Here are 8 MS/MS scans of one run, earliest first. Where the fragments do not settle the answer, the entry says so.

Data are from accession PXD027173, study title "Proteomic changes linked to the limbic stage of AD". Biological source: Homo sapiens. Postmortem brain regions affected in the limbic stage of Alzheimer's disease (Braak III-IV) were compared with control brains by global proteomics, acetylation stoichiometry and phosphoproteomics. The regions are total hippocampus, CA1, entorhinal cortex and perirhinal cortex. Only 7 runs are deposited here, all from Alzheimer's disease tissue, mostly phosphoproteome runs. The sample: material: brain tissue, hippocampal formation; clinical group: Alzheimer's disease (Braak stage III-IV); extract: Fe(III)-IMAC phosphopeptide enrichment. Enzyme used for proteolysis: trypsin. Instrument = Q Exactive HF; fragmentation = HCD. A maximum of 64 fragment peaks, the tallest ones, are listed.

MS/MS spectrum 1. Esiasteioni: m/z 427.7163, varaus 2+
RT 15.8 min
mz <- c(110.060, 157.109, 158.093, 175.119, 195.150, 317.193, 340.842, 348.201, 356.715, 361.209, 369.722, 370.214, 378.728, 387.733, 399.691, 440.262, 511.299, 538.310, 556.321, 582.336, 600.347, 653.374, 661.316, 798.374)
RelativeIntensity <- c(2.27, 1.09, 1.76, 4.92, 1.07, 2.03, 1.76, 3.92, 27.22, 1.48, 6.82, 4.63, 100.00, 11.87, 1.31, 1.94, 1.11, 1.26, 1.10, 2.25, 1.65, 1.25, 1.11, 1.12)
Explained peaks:
175.119 y1 +R
317.193 y3 +AA
157.109 y1-H2O
158.093 y1-NH3
600.347 y6-H3PO4
440.262 b4-H3PO4
511.299 b5-H3PO4
582.336 b6-H3PO4
378.728 precursor-H3PO4++
Sequence: RITS[Phospho]AAR (confidence 70%); or RIT[Phospho]SAAR (confidence 30%)
Too few site-determining ions to place the modification firmly.

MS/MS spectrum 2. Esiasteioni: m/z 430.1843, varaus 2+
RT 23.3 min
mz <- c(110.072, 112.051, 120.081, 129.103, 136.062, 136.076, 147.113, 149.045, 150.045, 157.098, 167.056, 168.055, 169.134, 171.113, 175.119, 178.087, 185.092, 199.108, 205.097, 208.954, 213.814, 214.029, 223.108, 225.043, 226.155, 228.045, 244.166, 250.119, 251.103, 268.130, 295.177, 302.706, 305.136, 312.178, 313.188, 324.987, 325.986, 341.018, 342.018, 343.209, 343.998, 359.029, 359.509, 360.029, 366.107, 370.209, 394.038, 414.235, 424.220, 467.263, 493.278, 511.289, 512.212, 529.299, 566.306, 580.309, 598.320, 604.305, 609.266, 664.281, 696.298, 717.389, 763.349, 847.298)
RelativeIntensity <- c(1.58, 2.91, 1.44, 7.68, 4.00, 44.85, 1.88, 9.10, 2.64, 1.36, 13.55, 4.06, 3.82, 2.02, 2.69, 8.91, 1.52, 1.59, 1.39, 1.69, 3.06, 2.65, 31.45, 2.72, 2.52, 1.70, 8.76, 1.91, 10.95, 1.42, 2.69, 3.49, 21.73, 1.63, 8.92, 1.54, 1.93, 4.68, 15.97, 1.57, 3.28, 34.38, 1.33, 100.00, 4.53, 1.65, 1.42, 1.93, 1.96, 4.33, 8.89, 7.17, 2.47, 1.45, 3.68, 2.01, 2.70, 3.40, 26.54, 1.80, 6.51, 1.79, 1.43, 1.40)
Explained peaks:
147.113 y1 +K
244.166 y2 +P
512.212 y4 +TS[Phospho]
609.266 y5 +P
305.136 y5++
696.298 y6 +S
251.103 b2 +YS
129.103 y1-H2O
226.155 y2-H2O
313.188 y3-H3PO4
414.235 y4-H3PO4
511.289 y5-H3PO4
598.320 y6-H3PO4
223.108 a2
366.107 int(PTS[Phospho])
136.076 imm. Y
Sequence: YSPTS[Phospho]PK (confidence 98%)
Elemental formula: C35H55N8O15P | Order not fixed by the main ion series: T4-S5

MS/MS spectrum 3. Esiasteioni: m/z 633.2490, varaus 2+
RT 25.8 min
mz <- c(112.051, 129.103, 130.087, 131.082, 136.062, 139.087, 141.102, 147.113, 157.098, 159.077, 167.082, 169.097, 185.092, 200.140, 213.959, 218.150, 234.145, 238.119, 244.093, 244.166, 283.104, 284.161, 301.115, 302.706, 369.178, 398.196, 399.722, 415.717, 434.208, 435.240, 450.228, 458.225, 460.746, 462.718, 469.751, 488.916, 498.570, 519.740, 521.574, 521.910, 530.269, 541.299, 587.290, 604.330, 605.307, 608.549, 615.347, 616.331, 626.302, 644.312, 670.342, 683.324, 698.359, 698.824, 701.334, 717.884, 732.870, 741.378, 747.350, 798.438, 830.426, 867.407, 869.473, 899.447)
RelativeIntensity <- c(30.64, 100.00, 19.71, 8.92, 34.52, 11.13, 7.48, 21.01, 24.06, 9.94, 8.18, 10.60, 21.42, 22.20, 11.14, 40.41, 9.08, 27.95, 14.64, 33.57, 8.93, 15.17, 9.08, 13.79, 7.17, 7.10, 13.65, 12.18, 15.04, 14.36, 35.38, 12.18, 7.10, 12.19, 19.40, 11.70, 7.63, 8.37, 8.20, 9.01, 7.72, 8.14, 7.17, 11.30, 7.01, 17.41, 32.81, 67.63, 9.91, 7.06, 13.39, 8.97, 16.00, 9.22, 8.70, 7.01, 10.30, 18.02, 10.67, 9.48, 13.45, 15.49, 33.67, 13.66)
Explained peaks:
530.269 y6
587.290 y7 +G
644.312 y8 +G
701.334 y9 +G
244.093 b3 +[Acetyl]-SGG
301.115 b4 +G
626.302 y8-H2O
683.324 y9-H2O
867.407 y11-H3PO4
434.208 y11-H3PO4++
462.718 y12-H3PO4++
519.740 y14-H3PO4++
283.104 b4-H2O
159.077 a2
Sequence: [Acetyl]-SGGGPS[Phospho]GGGPGGSGR (confidence 90%)
Elemental formula: C45H73N18O23P | Order not fixed by the main ion series: S1-G3, P5-S6, P10-R15

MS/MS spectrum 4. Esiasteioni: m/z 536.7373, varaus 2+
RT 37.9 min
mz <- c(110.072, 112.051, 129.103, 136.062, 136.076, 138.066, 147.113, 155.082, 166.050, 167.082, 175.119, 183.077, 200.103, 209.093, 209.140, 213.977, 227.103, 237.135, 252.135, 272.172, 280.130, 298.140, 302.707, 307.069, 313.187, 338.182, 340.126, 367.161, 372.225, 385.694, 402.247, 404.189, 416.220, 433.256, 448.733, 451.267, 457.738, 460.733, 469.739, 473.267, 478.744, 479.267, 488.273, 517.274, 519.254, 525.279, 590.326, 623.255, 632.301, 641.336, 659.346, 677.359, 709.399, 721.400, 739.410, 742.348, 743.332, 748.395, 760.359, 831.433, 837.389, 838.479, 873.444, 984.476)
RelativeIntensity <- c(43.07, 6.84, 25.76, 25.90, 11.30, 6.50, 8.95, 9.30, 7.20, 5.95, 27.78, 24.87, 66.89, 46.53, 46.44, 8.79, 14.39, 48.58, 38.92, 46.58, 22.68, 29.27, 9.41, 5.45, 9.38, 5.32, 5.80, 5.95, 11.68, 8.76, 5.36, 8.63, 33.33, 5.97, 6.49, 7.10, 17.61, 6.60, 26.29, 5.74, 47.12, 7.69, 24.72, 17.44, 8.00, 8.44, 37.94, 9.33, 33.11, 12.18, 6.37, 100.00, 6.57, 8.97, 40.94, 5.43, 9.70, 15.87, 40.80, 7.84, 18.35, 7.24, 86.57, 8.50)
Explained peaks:
175.119 y1 +R
402.247 y3 +QV
590.326 y5 +TS
677.359 y6 +S
748.395 y7 +A
659.346 y6-H2O
831.433 y8-H3PO4
416.220 y8-H3PO4++
227.103 b2-H3PO4
307.069 b2-H2O
298.140 b3-H3PO4
Sequence: [Acetyl]-TT[Phospho]ASTSQVR (confidence 85%); or [Acetyl]-T[Phospho]TASTSQVR (confidence 10%)
Too few site-determining ions to place the modification firmly.
Elemental formula: C39H70N13O20P | Order not fixed by the main ion series: T1-T2, T5-S6, Q7-V8
Likely co-fragmented peptide: AQLQDLNDR (2+), giving b2 200.103, b3 313.187, y3 404.189, y4 517.274, y5 632.301, y6 760.359, y7 873.444

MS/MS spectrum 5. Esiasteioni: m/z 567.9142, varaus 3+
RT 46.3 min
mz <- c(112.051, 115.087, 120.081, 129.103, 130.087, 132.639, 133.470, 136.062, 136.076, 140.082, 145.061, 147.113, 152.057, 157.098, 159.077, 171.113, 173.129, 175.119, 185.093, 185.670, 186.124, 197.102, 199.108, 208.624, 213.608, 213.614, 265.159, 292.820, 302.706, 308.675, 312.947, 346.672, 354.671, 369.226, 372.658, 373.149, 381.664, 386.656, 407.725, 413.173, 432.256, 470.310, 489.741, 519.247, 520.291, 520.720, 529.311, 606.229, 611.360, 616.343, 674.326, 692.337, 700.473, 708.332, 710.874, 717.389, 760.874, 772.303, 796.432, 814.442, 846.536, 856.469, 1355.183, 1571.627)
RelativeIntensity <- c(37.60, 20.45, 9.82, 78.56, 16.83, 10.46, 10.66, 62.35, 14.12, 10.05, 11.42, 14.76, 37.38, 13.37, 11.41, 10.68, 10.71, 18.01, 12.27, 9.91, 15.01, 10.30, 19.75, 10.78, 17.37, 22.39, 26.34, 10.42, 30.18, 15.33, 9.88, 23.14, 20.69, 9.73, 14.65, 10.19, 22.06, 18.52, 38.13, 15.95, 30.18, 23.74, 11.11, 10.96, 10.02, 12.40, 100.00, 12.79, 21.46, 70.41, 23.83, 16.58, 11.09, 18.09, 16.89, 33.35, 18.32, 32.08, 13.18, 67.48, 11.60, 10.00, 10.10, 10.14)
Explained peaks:
175.119 y1 +R
432.256 y4 +GSL
529.311 y5 +P
265.159 y5++
616.343 y6 +S
308.675 y6++
717.389 y7 +T
814.442 y8 +P
407.725 y8++
145.061 b2 +SG
796.432 y8-H2O
606.229 b6-H3PO4
Sequence: SGKS[Phospho]PS[Phospho]PSPTSPGSLR (confidence 70%); or SGKS[Phospho]PSPS[Phospho]PTSPGSLR (confidence 15%); or SGKSPS[Phospho]PS[Phospho]PTSPGSLR (confidence 10%)
Too few site-determining ions to place the modification firmly.

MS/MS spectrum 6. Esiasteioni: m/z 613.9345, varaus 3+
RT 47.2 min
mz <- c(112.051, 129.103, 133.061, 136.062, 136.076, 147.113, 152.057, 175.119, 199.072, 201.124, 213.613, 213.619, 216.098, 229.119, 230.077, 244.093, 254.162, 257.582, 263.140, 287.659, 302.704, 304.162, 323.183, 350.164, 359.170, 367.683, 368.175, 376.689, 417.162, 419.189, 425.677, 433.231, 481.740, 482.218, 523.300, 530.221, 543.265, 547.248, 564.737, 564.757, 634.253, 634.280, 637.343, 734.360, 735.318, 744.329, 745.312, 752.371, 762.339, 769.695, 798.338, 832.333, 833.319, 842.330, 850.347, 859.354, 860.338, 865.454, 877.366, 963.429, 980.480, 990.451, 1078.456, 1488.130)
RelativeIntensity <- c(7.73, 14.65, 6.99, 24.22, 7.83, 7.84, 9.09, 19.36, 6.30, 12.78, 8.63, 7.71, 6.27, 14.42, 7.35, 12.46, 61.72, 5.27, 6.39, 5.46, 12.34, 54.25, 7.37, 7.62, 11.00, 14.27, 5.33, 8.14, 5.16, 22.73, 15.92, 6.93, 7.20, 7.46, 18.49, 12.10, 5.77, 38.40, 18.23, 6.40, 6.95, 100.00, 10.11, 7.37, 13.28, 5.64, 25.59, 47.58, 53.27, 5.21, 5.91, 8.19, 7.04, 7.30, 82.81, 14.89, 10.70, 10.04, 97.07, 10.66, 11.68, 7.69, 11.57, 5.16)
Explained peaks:
175.119 y1 +R
304.162 y2 +E
419.189 y3 +D
547.248 y4 +Q
634.280 y5 +S
762.339 y6 +Q
877.366 y7 +D
990.451 y8 +L
254.162 b2 +RP
735.318 b6
850.347 b7 +D
425.677 b7++
963.429 b8 +L
482.218 b8++
1078.456 b9 +D
530.221 y4-NH3
744.329 y6-H2O
745.312 y6-NH3
859.354 y7-H2O
860.338 y7-NH3
323.183 b3-H3PO4
523.300 b5-H3PO4
637.343 b6-H3PO4
752.371 b7-H3PO4
832.333 b7-H2O
833.319 b7-NH3
376.689 b7-H3PO4++
417.162 b7-NH3++
865.454 b8-H3PO4
433.231 b8-H3PO4++
980.480 b9-H3PO4
201.124 int(SL)
216.098 int(QS)
229.119 int(DL)
230.077 int(ND)
244.093 int(DQ)
Sequence: RPS[Phospho]SLNDLDQSQDER (confidence 60%); or RPSS[Phospho]LNDLDQSQDER (confidence 40%)
Too few site-determining ions to place the modification firmly.

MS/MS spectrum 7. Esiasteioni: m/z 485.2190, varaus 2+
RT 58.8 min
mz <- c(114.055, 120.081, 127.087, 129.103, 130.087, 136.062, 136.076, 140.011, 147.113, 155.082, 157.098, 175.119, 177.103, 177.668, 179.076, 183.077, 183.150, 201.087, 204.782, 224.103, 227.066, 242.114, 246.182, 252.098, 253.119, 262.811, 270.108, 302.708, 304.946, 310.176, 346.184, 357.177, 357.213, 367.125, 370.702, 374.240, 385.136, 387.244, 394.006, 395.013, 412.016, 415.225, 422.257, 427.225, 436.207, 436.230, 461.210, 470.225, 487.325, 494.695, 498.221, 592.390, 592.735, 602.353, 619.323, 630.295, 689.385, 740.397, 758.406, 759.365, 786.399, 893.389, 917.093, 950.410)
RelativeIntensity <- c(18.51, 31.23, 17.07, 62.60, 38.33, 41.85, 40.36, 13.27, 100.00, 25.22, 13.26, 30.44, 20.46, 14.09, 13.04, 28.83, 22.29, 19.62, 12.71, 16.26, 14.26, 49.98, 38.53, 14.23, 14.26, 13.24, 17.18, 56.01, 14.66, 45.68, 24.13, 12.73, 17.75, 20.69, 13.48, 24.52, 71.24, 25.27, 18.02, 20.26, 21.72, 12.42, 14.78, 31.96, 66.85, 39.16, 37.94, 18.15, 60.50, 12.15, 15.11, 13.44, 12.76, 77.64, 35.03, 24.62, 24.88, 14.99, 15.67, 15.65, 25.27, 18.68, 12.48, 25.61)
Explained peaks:
147.113 y1 +K
246.182 y2 +V
374.240 y3 +Q
487.325 y4 +I
602.353 y5 +D
689.385 y6 +S
114.055 b1 +[Acetyl]-A
129.103 y1-H2O
130.087 y1-NH3
357.213 y3-NH3
758.406 y7-H3PO4
183.077 b2-H3PO4
270.108 b3-H3PO4
385.136 b4-H3PO4
498.221 b5-H3PO4
436.230 precursor-H3PO4++
357.177 int(DIQ)
Sequence: [Acetyl]-AS[Phospho]SDIQVK (confidence 90%); or [Acetyl]-ASS[Phospho]DIQVK (confidence 5%)
Too few site-determining ions to place the modification firmly.
Elemental formula: C37H65N10O18P | Order not fixed by the main ion series: none

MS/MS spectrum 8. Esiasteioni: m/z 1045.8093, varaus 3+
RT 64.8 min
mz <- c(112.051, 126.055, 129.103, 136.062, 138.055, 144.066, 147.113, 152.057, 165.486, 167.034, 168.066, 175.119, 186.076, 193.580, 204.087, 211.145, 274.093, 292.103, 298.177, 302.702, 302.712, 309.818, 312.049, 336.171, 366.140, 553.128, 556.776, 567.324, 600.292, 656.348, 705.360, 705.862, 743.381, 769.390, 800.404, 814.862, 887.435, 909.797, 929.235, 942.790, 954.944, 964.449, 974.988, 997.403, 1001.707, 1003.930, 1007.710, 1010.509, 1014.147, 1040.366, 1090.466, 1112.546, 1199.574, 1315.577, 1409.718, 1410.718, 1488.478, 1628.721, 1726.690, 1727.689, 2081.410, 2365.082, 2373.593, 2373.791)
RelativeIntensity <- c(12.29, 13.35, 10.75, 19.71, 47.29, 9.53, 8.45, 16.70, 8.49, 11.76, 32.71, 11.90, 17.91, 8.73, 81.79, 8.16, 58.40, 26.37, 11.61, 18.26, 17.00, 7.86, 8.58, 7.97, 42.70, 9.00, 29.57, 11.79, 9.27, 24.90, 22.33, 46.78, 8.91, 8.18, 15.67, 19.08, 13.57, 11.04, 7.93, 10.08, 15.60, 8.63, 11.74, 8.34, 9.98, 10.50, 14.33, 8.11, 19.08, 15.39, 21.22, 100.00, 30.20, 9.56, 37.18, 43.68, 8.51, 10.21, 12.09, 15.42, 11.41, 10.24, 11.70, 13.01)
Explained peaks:
175.119 y1 +R
656.348 y5
743.381 y6 +S
800.404 y7 +G
887.435 y8 +S
1112.546 y10 +PQ
556.776 y10++
1199.574 y11 +S
600.292 y11++
1409.718 y13 +PL
705.360 y13++
769.390 y14++ +Q
1726.690 b15
1090.466 b10-H3PO4
1315.577 b12-H3PO4
1628.721 b15-H3PO4
814.862 b15-H3PO4++
1003.930 b18-NH3++
298.177 int(PLS)
1410.718 y13 isotope
1727.689 b15 isotope
Sequence: SGS[Phospho]PSQQRLS[Phospho]PQGQQPLSPQSGSPQQQR (confidence 40%); or SGSPS[Phospho]QQRLS[Phospho]PQGQQPLSPQSGSPQQQR (confidence 15%); or S[Phospho]GSPSQQRLS[Phospho]PQGQQPLSPQSGSPQQQR (confidence 10%); or S[Phospho]GS[Phospho]PSQQRLSPQGQQPLSPQSGSPQQQR (confidence 10%); or anything else (confidence 25%)
Too few site-determining ions to place the modification firmly.